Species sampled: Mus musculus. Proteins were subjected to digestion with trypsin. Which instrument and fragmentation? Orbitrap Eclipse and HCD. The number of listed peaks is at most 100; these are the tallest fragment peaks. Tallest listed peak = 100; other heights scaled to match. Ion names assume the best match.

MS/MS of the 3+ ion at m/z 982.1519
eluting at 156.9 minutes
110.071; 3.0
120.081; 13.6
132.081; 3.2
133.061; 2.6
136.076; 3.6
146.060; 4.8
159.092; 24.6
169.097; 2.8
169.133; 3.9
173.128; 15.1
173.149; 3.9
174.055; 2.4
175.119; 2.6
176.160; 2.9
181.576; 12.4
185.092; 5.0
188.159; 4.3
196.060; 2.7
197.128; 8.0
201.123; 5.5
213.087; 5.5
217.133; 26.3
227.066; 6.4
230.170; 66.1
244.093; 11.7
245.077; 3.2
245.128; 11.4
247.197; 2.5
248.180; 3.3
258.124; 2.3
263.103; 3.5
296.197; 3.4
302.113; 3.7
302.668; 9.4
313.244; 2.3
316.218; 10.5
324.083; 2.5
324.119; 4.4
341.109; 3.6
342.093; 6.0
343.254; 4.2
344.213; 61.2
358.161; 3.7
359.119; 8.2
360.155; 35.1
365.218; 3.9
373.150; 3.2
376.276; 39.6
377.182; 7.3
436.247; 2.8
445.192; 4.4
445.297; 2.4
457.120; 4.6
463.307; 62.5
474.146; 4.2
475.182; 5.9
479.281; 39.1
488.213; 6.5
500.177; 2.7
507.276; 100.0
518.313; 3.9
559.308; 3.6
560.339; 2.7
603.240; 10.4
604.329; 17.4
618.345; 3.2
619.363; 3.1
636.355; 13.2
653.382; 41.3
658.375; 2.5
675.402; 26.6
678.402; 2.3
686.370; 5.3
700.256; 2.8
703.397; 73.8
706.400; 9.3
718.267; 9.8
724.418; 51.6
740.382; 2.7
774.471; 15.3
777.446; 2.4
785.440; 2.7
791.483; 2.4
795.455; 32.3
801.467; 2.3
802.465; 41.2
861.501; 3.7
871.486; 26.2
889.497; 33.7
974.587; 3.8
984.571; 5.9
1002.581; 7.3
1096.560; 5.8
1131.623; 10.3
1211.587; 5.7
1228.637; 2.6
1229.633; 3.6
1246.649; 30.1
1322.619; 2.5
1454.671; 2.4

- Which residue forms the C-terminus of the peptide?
  Lysine, written K.

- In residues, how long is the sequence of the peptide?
  21 residues.

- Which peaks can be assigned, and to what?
  376.276 = y1 | 463.307 = y2 | 653.382 = y3 | 724.418 = y4 | 795.455 = y5 | 1096.560 = y7 | 1211.587 = y8 | 1454.671 = y10 | 344.213 = b1 | 507.276 = b2 | 604.329 = b3 | 703.397 = b4 | 802.465 = b5 | 889.497 = b6 | 1002.581 = b7 | 1131.623 = b8 | 1246.649 = b9 | 445.297 = y2-H2O | 636.355 = y3-NH3 | 777.446 = y5-H2O | 1322.619 = y9-NH3 | 686.370 = b4-NH3 | 785.440 = b5-NH3 | 871.486 = b6-H2O | 984.571 = b7-H2O | 1228.637 = b9-H2O | 1229.633 = b9-NH3 | 316.218 = a1 | 479.281 = a2 | 675.402 = a4 | 774.471 = a5 | 861.501 = a6 | 974.587 = a7 | 169.133 = internal PV-CO | 173.128 = internal SI-CO | 185.092 = internal DP-CO | 197.128 = internal PV | 201.123 = internal SI | 213.087 = internal DP | 217.133 = internal PF-CO | 227.066 = internal ED-H2O | 244.093 = internal DQ | 245.077 = internal ED | 245.128 = internal PF | 258.124 = internal WA | 263.103 = internal FD | 296.197 = internal PVV | 302.113 = internal DW | 358.161 = internal IED | 359.119 = internal DQD | 360.155 = internal DPF | 373.150 = internal DWA | 445.192 = internal SIED | 474.146 = internal DQDD | 475.182 = internal DPFD | 488.213 = internal PFDQ | 603.240 = internal PFDQD | 718.267 = internal PFDQDD | 120.081 = F immonium | 136.076 = Y immonium | 159.092 = W immonium | 230.170 = tag ion

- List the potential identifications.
  - (tmt)-NYPVVSIEDPFDQDDWAAW(kyn)SK(tmt) 0.90

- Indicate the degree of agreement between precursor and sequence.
  Error in ppm: +0.2 (calculated m/z 982.1517).

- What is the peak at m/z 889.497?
  Ion b6 is the peak at m/z 889.497: the first 6 residues (NYPVVS), charge 1+.

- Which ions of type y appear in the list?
  y1, y2, y3, y4, y5, y7, y8 and y10.